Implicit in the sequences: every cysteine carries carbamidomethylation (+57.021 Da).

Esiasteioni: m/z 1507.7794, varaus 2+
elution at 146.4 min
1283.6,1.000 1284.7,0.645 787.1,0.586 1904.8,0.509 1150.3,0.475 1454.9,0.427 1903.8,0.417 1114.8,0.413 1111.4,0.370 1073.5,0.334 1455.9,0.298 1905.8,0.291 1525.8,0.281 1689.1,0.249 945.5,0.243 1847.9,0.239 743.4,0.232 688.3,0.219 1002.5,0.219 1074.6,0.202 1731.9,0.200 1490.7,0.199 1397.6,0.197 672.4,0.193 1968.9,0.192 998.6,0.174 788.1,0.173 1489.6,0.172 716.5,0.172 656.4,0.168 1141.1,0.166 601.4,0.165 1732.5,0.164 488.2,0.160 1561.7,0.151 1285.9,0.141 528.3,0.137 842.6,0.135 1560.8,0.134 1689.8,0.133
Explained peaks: 488.2 is y4, 601.4 is y5, 672.4 is y6, 743.4 is y7, 842.6 is y8, 1002.5 is y9, 1073.5 is y10, 1283.6 is y12, 1397.6 is y13, 1454.9 is y14, 1525.8 is y15, 1689.1 is y16, 1903.8 is y19, 1114.8 is y23++, 1150.3 is y24++, 716.5 is b7, 787.1 is b8, 998.6 is b11, 1111.4 is b12, 1489.6 is b16, 1560.8 is b17, 1731.9 is b19, 1141.1 is y24-H2O++, 528.3 is b5-H2O, 688.3 is a7, 788.1 is b8 isotope, 1074.6 is y10 isotope, 1284.7 is y12 isotope, 1455.9 is y14 isotope, 1490.7 is b16 isotope, 1561.7 is b17 isotope, 1904.8 is y19 isotope
Putative IDs:
1. AEVMDAVAPGGLGGTYAGNPIACVAALEVLK - 99%
PTMs: only the fixed ones; Elemental formula: C132H216N34O42S2; Monoisotopic mass: 3013.5253 Da; Precursor error: +6.3 ppm; Protein: 4-aminobutyrate aminotransferase GabT (gabT, P22256); Order taken from the database: A1-V7, P9-G11, G13-T15, P20-I21, E28-K31

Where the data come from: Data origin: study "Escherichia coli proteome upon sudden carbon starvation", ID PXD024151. Taxonomy: Escherichia coli. The protease used was trypsin. Fragment spectra were generated by CID and measured on LTQ Orbitrap Elite. Fragment m/z values are accurate only to about 0.5.